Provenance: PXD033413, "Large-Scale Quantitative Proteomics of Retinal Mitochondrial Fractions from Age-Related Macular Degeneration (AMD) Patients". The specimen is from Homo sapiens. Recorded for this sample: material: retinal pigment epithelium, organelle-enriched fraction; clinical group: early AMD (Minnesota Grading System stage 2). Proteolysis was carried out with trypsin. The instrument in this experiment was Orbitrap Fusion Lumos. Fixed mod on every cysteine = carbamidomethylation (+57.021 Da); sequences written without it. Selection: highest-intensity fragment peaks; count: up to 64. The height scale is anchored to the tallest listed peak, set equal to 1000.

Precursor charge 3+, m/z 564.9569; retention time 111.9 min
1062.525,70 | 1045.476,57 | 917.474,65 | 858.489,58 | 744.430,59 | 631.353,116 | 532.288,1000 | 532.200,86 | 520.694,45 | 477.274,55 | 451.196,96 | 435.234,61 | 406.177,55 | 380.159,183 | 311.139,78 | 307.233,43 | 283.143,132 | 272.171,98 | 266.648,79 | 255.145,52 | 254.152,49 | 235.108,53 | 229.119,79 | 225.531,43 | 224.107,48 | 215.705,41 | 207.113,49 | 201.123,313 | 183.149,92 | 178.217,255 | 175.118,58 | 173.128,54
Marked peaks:
175.12 → y1 +R
272.17 → y2 +P
435.23 → y3 +Y
532.29 → y4 +P
266.65 → y4^2
631.35 → y5 +V
744.43 → y6 +L
858.49 → y7 +N
229.12 → b2 +DL
1062.53 → b9
255.15 → y2-NH3
1045.48 → b9-NH3
201.12 → a2
Match: DLTEFQTNLVPYPR
Posterior probability: 0.99
PTMs: none | Calculated monoisotopic mass: 1691.8519 Da | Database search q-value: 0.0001 | Precursor neutral mass: 1691.849 Da | Cleavage: one end was not made by the enzyme